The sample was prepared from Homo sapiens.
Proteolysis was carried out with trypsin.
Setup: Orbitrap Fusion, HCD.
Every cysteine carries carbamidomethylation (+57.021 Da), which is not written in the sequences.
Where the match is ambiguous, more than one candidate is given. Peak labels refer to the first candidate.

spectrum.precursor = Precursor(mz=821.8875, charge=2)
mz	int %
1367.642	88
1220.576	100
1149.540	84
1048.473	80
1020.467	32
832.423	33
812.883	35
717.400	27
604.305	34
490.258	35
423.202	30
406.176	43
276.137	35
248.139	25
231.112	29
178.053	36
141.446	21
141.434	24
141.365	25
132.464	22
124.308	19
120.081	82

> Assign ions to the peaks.
- y4, 490.258
- y5, 604.305
- y6, 717.400
- y7, 832.423
- y9, 1048.473
- y10, 1149.540
- y11, 1220.576
- y12, 1367.642
- b2, 276.137
- b3, 423.202
- b3-NH3, 406.176
- a2, 248.139
- precursor-H2O²⁺, 812.883
- immonium F, 120.081

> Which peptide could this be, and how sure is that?
QFFATSEDLNTNQK - 0.99

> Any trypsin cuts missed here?
No missed cleavages.